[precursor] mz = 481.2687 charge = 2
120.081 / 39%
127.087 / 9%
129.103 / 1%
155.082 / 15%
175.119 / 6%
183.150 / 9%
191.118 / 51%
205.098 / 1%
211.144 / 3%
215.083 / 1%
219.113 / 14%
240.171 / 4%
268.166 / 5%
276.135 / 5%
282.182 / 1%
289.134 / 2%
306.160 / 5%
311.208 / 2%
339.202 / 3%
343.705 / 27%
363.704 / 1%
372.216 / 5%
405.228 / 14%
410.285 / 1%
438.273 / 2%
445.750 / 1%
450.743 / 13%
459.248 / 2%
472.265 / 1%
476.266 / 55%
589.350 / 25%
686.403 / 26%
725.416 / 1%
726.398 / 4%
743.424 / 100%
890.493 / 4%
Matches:
  AFGPIAVMR	99%
Modifications: none
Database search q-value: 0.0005
From protein: Coenzyme F420 hydrogenase subunit alpha (fruA, Q6LXG9)
Organism: Methanococcus maripaludis
Precursor neutral mass: 960.523 Da
Peak assignments: 120.081 immonium F | 127.087 internal-GP-CO | 155.082 internal-GP | 175.119 y1 | 183.150 internal-PI-CO | 191.118 a2 | 205.098 internal-FG | 211.144 internal-PI | 219.113 b2 | 268.166 internal-GPI | 276.135 b3 | 282.182 internal-PIA | 289.134 y2-NH3 | 306.160 y2 | 339.202 internal-GPIA | 343.705 y6^2 | 363.704 y7-NH3^2 | 372.216 y7^2 | 405.228 y3 | 445.750 y8^2 | 472.265 precursor-H2O^2 | 476.266 y4 | 589.350 y5 | 686.403 y6 | 726.398 y7-NH3 | 743.424 y7 | 890.493 y8

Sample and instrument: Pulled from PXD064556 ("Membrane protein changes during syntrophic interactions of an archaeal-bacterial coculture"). Species listed for the study: Nitratidesulfovibrio vulgaris str. Hildenborough and Methanococcus maripaludis S2. The study examines how membrane proteins change when the methanogenic archaeon Methanococcus maripaludis grows in syntrophic coculture with the bacterium Desulfovibrio vulgaris. Monocultures of each partner and cocultures were grown anaerobically in CCMA medium to stationary phase, in 5 biological replicates each, and analysed by label-free proteomics. Conditions of this sample: treatment: monoculture; material: whole cells; medium: CCMA medium, anaerobic, 37 °C; time: stationary phase. Digestion enzyme: trypsin. Instrument: Orbitrap Exploris 480; fragmentation: HCD.